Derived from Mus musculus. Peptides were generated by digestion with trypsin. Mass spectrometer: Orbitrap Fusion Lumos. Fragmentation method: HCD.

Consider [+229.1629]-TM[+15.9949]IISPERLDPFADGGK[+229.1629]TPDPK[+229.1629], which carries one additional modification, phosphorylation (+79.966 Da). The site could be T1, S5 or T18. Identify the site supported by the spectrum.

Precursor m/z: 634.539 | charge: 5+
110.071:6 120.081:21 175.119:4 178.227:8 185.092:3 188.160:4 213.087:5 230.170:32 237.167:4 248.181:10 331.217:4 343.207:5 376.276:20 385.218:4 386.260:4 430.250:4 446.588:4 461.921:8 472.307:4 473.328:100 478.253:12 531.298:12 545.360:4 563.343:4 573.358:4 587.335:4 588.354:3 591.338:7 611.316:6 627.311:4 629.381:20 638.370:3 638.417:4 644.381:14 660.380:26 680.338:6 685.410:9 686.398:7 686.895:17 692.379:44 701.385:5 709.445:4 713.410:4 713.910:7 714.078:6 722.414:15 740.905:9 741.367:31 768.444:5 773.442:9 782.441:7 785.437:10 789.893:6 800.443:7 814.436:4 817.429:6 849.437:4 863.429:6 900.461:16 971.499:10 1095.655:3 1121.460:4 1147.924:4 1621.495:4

Ion(s) b1 at 331.217, b2 at 478.253 and b3 at 591.338: match for S5, no match for T1. What is seen for y8^2 at 629.381, y9^2 at 686.895 and b10^2 at 741.367 fits S5 and does not fit T18. Assigned site S5: [+229.1629]-TM[+15.9949]IIS[+79.9663]PERLDPFADGGK[+229.1629]TPDPK[+229.1629].

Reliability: high
Ion assignments:
ion	m/z
y1	376.276
y2	473.328
y2^2	237.167
y3	588.354
y4	685.410
y4^2	343.207
y8^2	629.381
y9^2	686.895
y10^2	722.414
b1	331.217
b2	478.253
b3	591.338
b8^2	627.311
b10^2	741.367
b11^2	789.893
b12^2	863.429
y5-H2O	768.444
y5-NH3^2	385.218
y10-H2O^2	713.410
b5-H3PO4	773.442
b10-H3PO4^2	692.379
b11-H3PO4^2	740.905
b12-H3PO4^2	814.436
a3	563.343
internal-DP-CO	185.092
internal-DP	213.087
internal-GGK[+229.1629]	472.307
internal-GGK[+229.1629]T	573.358
internal-DGGK[+229.1629]	587.335
internal-PERLD	611.316
F immonium	120.081
tag ion	230.170
y10-H2O^2 M+1	713.910